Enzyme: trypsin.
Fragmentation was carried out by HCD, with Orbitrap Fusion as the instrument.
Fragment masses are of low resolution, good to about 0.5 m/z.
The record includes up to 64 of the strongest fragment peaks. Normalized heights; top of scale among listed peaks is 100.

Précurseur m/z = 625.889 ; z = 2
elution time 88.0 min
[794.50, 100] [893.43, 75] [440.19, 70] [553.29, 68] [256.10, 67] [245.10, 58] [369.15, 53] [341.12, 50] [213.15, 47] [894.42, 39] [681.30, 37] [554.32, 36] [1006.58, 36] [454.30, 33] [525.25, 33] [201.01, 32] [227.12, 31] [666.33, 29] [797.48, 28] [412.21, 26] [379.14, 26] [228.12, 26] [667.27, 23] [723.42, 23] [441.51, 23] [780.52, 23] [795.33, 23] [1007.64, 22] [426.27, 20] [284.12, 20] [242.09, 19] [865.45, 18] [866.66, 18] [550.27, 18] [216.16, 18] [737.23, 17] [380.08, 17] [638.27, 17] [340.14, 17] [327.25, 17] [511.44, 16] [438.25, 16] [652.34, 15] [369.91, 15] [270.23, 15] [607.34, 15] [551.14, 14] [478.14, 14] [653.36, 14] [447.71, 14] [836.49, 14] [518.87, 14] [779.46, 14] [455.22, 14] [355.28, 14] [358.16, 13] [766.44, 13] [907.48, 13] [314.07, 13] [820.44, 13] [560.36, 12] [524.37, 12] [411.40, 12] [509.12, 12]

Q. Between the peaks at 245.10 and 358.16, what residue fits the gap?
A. A residue mass of 113.08, that of leucine or isoleucine (L/I), matches the observed gap of 113.06.

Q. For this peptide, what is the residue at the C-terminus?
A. The residue is leucine or isoleucine (L/I).

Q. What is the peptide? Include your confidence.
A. LVAGLPEGGVLLL [99%]

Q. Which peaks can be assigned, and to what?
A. {"y2": 245.10, "y3": 358.16, "y8": 797.48, "b2": 213.15, "b3": 284.12, "b4": 341.12, "b5": 454.30, "b9": 794.50, "b10": 893.43, "b11": 1006.58, "y2-H2O": 227.12, "y8-H2O": 779.46, "a3": 256.10, "a5": 426.27, "a9": 766.44, "b5 isotope": 455.22, "b9 isotope": 795.33, "b10 isotope": 894.42, "b11 isotope": 1007.64}

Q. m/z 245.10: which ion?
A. m/z 245.10 is labelled y2, which refers to the last 2 residues (LL), charge 1+.

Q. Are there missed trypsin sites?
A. No missed sites.

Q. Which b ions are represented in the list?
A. b2, b3, b4, b5, b9, b10 and b11.

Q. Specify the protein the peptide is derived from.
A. Phosphoglycerate kinase 3, cytosolic (PGK3, Q9SAJ4), residues 106 to 118 (not unique: other genes encoding it, 1).